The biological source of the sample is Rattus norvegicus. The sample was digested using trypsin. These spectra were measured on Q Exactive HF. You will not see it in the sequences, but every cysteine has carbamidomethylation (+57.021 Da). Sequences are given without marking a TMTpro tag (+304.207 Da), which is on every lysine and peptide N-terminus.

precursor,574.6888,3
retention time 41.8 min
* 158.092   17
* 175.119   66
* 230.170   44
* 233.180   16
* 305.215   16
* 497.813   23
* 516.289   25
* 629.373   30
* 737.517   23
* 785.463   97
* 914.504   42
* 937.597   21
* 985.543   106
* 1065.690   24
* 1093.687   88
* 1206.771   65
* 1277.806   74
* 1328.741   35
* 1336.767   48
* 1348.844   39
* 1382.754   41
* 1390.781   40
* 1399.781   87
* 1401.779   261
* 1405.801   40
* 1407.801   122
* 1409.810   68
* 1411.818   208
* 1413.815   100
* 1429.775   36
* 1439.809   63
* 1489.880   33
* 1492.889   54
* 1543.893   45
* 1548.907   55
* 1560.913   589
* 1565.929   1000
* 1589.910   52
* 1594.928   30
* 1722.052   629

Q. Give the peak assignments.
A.
158.092,y1-NH3
175.119,y1
305.215,tag ion
497.813,b4^2+
516.289,y5
629.373,y6
737.517,b1
785.463,y8
914.504,y9
937.597,b3
985.543,y10
1065.690,a5
1093.687,b5
1206.771,b6
1277.806,b7
1348.844,b8
1722.052,precursor

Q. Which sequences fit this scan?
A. KAEGVLAAQAR
Posterior probability: 99%

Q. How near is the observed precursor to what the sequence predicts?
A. Against the calculated m/z of 574.6888, the error is 0.0 ppm.

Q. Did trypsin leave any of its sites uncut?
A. After K1; 1 in total.

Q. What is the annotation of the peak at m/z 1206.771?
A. It is b6 at m/z 1206.771: the first 6 residues (KAEGVL), charge 1+.

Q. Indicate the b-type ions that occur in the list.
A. b1, b3, b4, b5, b6, b7 and b8.